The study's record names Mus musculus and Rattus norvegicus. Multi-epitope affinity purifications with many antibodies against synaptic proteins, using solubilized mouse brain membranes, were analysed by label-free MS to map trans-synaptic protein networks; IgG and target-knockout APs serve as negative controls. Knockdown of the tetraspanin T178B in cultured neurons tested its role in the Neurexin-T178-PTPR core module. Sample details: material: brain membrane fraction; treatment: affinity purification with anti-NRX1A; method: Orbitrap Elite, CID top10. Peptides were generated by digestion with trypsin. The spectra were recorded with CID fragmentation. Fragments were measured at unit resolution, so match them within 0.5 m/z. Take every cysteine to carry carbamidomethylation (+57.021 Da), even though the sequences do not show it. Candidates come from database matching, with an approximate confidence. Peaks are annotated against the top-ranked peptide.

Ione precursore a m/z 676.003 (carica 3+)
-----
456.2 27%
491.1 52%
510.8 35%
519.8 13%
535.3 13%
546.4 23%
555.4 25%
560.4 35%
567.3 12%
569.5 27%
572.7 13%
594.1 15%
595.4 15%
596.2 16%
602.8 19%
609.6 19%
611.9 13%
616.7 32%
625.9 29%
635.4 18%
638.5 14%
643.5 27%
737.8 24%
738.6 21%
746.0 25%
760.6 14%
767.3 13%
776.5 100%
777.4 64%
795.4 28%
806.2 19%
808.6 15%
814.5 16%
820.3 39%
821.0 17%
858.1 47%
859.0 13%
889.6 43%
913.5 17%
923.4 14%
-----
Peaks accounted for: y4 = 491.1; y6 = 776.5; y7 = 889.6; y10^2 = 616.7; y12^2 = 737.8; y13^2 = 806.2; y15^2 = 913.5; b7 = 795.4; b8 = 923.4; b9^2 = 519.8; b10^2 = 569.5; b11^2 = 625.9; b5-H2O = 535.3; b9-H2O^2 = 510.8; b10-H2O^2 = 560.4; y6 iso1 = 777.4
Proposed peptide: EASQHEIKDVLVWSNDR, probability 0.99
PTMs: none; Explained intensity: 53%; Cleavages seen: 9 of 16; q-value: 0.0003; Residues whose order the peaks leave open: E1-A2, S3-Q4, E6-I7, V12-W13, S14-R17